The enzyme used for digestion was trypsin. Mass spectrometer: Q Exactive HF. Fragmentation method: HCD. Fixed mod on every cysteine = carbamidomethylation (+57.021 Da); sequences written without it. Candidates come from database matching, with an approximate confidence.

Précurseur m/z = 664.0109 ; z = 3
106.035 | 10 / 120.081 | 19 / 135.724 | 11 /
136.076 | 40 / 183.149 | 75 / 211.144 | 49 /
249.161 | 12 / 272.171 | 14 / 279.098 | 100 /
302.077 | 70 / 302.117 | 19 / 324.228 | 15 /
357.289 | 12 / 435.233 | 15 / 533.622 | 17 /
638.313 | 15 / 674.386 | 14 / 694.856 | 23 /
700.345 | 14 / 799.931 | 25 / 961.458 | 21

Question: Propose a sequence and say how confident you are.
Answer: YDLPILTNVNFGHAYPR
Conf.: 99%

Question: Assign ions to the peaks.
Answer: 272.171 y2 | 435.233 y3 | 700.345 y6 | 961.458 y8 | 638.313 y11(2+) | 694.856 y12(2+) | 799.931 y14(2+) | 279.098 b2 | 183.149 int(LP-CO) | 211.144 int(LP) | 324.228 int(LPI) | 120.081 imm F | 136.076 imm Y

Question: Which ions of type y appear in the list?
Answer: y2, y3, y6, y8, y11, y12 and y14.

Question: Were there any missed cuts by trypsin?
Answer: None were missed.